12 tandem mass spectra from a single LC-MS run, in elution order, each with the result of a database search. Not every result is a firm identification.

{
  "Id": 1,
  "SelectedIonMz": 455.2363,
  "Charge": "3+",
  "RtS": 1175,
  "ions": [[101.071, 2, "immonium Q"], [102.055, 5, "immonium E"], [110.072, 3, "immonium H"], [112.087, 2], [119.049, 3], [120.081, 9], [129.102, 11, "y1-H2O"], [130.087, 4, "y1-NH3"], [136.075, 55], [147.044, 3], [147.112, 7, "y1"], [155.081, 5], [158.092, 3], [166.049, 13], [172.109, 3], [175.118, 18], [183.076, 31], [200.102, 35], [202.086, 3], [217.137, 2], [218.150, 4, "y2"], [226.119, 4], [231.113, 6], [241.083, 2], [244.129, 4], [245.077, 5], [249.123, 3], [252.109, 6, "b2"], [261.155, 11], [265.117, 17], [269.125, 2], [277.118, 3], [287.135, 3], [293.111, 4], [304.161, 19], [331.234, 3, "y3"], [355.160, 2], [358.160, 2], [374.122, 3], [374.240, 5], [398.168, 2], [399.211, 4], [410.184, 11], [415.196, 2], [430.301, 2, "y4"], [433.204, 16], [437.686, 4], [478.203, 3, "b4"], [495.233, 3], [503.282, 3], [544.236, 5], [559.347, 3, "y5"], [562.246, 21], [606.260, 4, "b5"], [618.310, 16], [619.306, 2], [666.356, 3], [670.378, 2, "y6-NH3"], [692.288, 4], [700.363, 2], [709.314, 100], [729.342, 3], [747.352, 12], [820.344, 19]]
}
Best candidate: NHPEQAQEVLAK
Match probability: 90%

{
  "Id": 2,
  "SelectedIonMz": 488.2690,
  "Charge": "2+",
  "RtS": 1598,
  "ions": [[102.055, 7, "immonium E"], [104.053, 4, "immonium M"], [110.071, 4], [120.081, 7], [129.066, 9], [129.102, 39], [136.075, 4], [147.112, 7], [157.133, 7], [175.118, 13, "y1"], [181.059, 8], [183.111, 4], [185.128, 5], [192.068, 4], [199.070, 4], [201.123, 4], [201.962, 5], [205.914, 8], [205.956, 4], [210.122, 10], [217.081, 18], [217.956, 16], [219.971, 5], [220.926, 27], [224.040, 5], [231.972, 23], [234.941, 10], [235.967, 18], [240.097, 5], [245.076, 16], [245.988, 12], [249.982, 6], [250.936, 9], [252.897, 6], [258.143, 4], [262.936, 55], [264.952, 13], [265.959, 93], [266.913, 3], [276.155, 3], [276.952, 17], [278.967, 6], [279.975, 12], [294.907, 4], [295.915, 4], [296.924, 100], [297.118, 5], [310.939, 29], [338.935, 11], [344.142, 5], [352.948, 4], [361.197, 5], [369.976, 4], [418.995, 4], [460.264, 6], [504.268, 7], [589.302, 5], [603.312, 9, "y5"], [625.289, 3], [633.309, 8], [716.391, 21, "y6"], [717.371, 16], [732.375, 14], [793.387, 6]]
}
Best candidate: MKLDEIAR
Match probability: 90%

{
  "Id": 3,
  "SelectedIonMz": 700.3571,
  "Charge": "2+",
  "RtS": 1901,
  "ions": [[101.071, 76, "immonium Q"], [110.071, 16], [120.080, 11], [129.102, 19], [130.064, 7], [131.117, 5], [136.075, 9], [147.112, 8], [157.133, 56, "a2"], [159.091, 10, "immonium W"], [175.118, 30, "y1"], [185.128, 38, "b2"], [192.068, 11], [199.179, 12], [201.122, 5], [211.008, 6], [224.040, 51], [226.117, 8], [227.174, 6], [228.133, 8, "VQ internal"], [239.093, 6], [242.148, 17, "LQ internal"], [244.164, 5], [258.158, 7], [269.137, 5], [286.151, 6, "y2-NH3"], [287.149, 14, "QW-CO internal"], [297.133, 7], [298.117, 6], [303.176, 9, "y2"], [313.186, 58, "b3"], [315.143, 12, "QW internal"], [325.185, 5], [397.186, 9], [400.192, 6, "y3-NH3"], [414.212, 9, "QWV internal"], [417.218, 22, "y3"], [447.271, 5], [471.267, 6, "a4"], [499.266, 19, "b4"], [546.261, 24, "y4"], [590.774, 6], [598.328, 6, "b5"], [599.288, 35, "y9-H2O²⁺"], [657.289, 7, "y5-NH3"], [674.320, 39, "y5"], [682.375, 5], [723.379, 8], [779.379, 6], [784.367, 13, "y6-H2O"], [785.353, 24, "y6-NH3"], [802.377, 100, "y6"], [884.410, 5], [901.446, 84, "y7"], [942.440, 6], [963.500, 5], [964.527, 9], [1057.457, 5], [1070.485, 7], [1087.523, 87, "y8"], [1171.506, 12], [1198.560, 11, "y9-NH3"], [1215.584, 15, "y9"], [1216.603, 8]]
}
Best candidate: ALQWVQQENQR
Match probability: 99%

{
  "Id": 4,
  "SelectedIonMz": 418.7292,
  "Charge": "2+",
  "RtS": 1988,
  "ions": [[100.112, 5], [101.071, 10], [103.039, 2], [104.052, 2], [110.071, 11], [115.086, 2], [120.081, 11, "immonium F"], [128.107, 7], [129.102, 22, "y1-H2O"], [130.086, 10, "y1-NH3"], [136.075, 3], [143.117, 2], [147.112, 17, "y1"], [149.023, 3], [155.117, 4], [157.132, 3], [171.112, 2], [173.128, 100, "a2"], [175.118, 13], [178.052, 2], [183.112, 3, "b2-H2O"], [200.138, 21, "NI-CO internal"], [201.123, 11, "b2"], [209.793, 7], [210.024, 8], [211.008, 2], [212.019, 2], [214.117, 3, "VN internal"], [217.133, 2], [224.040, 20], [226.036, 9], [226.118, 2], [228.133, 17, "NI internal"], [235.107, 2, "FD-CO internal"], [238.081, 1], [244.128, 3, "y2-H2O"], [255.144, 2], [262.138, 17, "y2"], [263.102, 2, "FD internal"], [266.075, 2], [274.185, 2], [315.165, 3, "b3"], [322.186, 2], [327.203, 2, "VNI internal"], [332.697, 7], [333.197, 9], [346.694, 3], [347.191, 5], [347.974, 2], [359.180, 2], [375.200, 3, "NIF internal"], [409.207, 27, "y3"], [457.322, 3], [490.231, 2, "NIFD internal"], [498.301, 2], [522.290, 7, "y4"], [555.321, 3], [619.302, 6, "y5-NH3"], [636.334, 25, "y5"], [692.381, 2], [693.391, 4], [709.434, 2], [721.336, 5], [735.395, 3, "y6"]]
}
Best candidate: TVNIFDK
Match probability: 99%

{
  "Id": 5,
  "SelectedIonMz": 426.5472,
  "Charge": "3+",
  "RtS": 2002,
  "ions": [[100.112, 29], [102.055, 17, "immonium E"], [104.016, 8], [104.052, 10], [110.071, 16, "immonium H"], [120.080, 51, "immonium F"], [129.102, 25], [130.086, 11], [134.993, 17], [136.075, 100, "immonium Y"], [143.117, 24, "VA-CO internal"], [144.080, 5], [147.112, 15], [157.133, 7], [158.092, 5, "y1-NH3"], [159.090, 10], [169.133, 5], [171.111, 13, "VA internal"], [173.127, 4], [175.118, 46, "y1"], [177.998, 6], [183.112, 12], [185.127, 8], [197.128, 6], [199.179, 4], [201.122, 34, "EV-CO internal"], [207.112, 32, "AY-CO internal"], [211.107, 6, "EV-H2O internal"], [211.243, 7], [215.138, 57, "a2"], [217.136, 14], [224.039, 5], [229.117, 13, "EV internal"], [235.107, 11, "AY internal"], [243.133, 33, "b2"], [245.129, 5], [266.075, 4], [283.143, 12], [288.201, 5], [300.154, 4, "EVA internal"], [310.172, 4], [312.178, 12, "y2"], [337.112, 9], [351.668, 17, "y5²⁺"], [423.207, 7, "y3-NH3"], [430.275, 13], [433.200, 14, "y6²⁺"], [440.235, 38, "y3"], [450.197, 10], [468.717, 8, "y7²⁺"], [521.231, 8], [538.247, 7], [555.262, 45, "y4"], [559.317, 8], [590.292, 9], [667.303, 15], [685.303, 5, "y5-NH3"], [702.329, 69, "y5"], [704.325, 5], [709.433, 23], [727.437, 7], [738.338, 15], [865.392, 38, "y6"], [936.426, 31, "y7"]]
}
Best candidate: LEVAYFDQHR
Match probability: 99%

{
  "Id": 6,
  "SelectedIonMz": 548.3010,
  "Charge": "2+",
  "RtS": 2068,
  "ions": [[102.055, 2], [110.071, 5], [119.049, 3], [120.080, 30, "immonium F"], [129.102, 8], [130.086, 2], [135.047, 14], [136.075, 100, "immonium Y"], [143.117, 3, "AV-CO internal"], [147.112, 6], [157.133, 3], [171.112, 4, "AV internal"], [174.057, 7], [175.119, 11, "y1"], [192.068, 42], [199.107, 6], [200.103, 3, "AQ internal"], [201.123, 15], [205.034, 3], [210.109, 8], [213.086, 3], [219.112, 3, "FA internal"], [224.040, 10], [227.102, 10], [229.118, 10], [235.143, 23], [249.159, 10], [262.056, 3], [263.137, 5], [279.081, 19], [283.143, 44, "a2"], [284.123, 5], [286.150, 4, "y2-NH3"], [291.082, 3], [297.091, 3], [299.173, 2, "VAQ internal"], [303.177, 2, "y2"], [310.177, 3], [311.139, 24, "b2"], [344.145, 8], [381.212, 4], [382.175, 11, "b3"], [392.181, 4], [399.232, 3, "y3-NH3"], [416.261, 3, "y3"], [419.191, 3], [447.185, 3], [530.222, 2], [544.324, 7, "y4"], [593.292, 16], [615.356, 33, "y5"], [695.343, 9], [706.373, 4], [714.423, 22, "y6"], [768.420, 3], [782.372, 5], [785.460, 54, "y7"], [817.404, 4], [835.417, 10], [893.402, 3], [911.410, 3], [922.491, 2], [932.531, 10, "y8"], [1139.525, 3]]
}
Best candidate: YFAVAQLQR
Match probability: 50%
Other possibilities: YFAVAQIQR, 50%
Probably co-isolated: YVELPDAYK/2 at m/z 549.28, with y1 147.112, b2 263.137, y2 310.177, y3 381.212, b3 392.181, y5 593.292, y6 706.373, y7 835.417

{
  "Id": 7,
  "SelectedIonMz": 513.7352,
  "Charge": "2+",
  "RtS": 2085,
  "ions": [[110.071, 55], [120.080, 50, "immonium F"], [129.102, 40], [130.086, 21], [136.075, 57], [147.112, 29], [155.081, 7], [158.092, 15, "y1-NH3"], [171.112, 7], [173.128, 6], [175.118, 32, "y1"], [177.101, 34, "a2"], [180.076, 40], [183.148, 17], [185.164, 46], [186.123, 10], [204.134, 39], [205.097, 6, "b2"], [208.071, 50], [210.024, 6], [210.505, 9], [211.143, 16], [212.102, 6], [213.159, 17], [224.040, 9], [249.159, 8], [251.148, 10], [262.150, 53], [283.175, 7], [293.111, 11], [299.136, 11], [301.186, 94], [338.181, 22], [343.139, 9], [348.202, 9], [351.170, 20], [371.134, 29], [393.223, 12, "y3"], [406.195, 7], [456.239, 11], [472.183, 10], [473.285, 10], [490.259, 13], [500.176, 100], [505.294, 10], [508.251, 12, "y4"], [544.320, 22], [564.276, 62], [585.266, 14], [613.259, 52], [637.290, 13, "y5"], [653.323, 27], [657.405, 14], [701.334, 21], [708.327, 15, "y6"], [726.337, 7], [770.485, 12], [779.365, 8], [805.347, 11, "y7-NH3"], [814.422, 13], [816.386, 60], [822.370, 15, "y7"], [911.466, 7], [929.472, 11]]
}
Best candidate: GFNAEDFAR
Match probability: 90%
Probably co-isolated: QELLAAVGAR/2 at m/z 514.30, with y5 473.285, y6 544.320, y7 657.405, y8 770.485

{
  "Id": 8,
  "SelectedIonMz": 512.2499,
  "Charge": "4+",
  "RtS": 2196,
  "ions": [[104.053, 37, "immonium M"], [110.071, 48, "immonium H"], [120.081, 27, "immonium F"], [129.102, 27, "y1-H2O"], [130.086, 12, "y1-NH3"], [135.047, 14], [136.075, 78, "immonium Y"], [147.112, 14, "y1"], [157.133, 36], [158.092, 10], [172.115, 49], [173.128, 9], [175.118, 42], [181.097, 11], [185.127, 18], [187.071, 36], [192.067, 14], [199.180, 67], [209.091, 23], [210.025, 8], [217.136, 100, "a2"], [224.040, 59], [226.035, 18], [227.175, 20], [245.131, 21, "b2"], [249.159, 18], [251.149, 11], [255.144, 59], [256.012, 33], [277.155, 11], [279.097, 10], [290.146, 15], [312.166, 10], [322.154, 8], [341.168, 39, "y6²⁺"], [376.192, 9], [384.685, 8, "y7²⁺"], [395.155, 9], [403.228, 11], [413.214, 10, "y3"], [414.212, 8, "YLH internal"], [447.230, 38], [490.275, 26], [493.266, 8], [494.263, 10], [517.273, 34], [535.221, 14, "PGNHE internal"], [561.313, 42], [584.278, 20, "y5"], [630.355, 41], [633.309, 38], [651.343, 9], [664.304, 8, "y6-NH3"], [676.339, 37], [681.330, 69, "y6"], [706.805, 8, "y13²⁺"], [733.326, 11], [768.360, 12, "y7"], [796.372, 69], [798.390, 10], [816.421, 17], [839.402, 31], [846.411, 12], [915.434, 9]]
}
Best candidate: MIIYLHGFDSTSPGNHEK
Match probability: 90%

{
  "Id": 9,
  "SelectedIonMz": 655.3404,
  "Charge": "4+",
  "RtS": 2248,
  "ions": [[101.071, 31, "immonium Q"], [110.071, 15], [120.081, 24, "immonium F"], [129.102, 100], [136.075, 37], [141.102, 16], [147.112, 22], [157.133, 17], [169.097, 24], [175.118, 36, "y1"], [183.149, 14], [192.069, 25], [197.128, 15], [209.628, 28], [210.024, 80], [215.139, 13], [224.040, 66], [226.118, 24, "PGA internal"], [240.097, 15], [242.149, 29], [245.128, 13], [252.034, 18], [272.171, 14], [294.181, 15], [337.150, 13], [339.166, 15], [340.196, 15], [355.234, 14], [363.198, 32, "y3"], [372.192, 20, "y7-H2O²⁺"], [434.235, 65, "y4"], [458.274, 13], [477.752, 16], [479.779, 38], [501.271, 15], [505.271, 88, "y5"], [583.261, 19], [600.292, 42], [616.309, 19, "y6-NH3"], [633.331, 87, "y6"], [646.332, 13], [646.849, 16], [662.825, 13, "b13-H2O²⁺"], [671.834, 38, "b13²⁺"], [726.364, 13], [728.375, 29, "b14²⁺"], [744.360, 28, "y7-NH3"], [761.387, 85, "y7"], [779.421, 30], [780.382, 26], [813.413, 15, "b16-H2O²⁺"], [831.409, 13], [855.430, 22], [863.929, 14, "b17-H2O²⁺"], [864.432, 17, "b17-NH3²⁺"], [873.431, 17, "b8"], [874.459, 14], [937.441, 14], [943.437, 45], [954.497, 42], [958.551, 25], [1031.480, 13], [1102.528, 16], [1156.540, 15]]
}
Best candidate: EDKPTSSKPGAPFITSTLQQAASTR
Match probability: 90%

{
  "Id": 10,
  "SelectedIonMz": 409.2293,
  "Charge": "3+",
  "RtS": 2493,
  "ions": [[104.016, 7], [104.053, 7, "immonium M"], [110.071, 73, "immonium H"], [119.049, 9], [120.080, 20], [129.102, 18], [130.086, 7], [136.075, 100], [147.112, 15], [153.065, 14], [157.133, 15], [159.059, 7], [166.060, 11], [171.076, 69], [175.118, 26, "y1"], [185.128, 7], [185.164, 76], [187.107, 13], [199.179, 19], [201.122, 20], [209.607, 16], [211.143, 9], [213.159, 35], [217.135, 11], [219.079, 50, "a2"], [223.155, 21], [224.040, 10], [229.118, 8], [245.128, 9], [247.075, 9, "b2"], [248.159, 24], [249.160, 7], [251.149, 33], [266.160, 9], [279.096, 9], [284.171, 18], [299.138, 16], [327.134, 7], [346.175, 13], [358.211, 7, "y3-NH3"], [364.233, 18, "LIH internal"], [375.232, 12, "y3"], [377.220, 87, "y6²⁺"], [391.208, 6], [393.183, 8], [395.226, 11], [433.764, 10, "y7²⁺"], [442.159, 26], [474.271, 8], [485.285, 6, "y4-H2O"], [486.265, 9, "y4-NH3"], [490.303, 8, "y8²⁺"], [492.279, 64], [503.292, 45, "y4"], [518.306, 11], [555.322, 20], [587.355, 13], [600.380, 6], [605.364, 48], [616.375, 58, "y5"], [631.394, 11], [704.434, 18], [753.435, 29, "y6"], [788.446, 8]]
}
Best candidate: DMLIHIQSLR
Match probability: 99%

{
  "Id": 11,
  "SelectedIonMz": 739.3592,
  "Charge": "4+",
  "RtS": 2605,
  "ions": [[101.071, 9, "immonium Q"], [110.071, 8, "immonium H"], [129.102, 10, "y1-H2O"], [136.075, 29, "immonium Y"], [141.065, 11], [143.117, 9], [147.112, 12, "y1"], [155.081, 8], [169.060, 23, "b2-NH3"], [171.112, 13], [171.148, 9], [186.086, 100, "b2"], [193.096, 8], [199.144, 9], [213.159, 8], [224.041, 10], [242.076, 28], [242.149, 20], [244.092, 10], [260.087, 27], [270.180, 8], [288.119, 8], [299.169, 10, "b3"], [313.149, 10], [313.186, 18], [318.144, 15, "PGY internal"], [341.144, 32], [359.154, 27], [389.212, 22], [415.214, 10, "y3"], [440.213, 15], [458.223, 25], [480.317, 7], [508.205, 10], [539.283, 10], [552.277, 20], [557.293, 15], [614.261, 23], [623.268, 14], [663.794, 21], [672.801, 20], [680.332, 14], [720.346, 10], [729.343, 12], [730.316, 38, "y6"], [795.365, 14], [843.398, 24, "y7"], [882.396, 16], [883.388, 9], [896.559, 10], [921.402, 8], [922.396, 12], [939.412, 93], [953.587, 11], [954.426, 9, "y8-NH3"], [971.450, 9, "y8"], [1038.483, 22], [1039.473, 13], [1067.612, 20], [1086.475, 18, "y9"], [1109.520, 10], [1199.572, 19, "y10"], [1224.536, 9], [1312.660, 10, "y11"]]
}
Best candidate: ANLPGYLGNC[+71.0371]HSSGTVILDQLGEEHMK
Match probability: 90%
Probably co-isolated: DGSVVVLGYTDAVGSDQYNQK/3 at m/z 739.02, with b3 260.087, b4 359.154, y3 389.212, b5 458.223, y4 552.277, b6 557.293, y5 680.332, y7 882.396, y8 939.412, y9 1038.483, y10 1109.520, y11 1224.536

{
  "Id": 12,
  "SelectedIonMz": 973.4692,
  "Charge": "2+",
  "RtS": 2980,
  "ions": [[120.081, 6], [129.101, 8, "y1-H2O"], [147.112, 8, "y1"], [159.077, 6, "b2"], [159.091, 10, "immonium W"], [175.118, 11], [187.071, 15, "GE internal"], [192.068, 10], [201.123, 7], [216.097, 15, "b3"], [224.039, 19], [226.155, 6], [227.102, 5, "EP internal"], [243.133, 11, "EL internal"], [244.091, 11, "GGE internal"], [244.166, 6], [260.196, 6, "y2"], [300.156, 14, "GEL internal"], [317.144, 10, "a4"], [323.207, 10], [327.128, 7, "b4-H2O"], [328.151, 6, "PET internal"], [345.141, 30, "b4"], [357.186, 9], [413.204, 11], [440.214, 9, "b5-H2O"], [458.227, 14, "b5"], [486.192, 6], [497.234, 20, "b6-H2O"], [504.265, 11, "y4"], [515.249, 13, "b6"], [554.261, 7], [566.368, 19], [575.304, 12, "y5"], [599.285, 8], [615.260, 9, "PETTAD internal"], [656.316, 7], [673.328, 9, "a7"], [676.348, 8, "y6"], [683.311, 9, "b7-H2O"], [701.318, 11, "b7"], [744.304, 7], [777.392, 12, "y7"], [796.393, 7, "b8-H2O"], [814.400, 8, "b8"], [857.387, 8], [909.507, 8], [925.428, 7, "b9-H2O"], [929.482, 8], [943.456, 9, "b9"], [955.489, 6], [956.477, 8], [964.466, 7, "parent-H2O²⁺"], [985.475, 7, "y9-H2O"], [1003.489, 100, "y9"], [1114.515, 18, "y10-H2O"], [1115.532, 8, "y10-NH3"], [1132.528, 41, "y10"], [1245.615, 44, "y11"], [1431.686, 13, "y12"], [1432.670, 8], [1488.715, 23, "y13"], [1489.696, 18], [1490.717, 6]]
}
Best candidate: TGGELGWLEPETTADELK
Match probability: 99%

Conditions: The peptides come from proteins digested with trypsin. The mass spectrometer used for acquisition was Q Exactive HF.